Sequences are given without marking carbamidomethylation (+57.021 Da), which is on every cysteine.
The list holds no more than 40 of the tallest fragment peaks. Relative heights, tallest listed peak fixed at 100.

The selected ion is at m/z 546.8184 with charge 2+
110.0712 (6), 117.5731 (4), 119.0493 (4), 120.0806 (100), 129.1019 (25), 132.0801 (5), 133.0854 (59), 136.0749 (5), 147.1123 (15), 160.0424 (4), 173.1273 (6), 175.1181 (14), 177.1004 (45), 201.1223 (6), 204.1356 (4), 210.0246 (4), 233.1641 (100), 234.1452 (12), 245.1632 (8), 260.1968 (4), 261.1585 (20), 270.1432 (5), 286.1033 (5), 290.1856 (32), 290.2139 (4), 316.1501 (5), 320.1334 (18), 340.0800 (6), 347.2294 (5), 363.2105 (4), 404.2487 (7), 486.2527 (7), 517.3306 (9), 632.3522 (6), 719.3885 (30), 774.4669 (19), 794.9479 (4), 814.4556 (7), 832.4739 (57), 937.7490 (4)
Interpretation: FIISDLGLSK - 99%
PTMs: none | Formula: C51H85N11O15 | Mass error: -0.4 ppm | Share of listed intensity explained: 60% | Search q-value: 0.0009
Matched peaks: y1 at 147.1123 | y2 at 234.1452 | y3 at 347.2294 | y4 at 404.2487 | y5 at 517.3306 | y6 at 632.3522 | y7 at 719.3885 | y8 at 832.4739 | b2 at 261.1585 | y1-H2O at 129.1019 | y8-H2O at 814.4556 | a2 at 233.1641 | internal IS-CO at 173.1273 | internal IS at 201.1223 | internal ISD at 316.1501 | imm. F at 120.0806

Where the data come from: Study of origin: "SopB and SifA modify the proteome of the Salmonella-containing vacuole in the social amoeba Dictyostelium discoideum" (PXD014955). Species listed for the study: Dictyostelium discoideum and Salmonella enterica subsp. enterica serovar Typhimurium str. 14028S. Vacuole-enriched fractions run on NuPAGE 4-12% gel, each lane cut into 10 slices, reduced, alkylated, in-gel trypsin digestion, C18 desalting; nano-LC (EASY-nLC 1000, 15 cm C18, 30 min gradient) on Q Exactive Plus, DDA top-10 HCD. Digestion enzyme: trypsin. For these spectra the fragmentation method was HCD.